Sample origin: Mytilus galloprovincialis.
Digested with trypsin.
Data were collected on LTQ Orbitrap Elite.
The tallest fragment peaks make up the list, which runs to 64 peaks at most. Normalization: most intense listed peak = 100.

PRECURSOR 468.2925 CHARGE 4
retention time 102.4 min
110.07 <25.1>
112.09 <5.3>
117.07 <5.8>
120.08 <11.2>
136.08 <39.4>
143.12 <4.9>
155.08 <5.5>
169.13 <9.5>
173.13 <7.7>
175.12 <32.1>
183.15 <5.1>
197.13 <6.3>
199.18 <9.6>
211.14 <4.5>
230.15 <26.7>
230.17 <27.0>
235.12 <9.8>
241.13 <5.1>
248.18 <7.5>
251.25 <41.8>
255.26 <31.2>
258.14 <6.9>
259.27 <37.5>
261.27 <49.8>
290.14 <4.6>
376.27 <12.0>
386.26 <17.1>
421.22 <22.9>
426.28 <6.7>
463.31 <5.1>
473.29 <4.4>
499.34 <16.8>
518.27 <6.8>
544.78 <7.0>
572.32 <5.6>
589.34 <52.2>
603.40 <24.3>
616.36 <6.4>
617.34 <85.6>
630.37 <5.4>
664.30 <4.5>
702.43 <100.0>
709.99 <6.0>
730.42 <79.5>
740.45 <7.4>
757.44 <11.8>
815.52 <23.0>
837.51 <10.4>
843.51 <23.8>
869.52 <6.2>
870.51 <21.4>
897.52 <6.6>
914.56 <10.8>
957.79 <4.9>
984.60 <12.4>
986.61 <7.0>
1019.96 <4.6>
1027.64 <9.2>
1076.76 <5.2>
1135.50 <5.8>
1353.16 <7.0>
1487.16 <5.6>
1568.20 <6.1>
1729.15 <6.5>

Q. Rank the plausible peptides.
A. YTRPVIILGPLK(tmt)DR, probability 0.99

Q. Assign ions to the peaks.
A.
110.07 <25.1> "none"
112.09 <5.3> "R-NH3 immonium"
117.07 <5.8> "none"
120.08 <11.2> "none"
136.08 <39.4> "Y immonium"
143.12 <4.9> "none"
155.08 <5.5> "none"
169.13 <9.5> "none"
173.13 <7.7> "none"
175.12 <32.1> "y1"
183.15 <5.1> "none"
197.13 <6.3> "none"
199.18 <9.6> "none"
211.14 <4.5> "none"
230.15 <26.7> "none"
230.17 <27.0> "tag ion"
235.12 <9.8> "none"
241.13 <5.1> "none"
248.18 <7.5> "none"
251.25 <41.8> "none"
255.26 <31.2> "none"
258.14 <6.9> "none"
259.27 <37.5> "none"
261.27 <49.8> "none"
290.14 <4.6> "y2"
376.27 <12.0> "none"
386.26 <17.1> "none"
421.22 <22.9> "b3"
426.28 <6.7> "none"
463.31 <5.1> "none"
473.29 <4.4> "none"
499.34 <16.8> "none"
518.27 <6.8> "b4"
544.78 <7.0> "none"
572.32 <5.6> "none"
589.34 <52.2> "a5"
603.40 <24.3> "none"
616.36 <6.4> "none"
617.34 <85.6> "b5"
630.37 <5.4> "y3-NH3"
664.30 <4.5> "none"
702.43 <100.0> "a6"
709.99 <6.0> "none"
730.42 <79.5> "b6"
740.45 <7.4> "none"
757.44 <11.8> "none"
815.52 <23.0> "a7"
837.51 <10.4> "none"
843.51 <23.8> "b7"
869.52 <6.2> "none"
870.51 <21.4> "none"
897.52 <6.6> "none"
914.56 <10.8> "y6"
957.79 <4.9> "none"
984.60 <12.4> "none"
986.61 <7.0> "none"
1019.96 <4.6> "none"
1027.64 <9.2> "y7"
1076.76 <5.2> "none"
1135.50 <5.8> "none"
1353.16 <7.0> "none"
1487.16 <5.6> "none"
1568.20 <6.1> "none"
1729.15 <6.5> "none"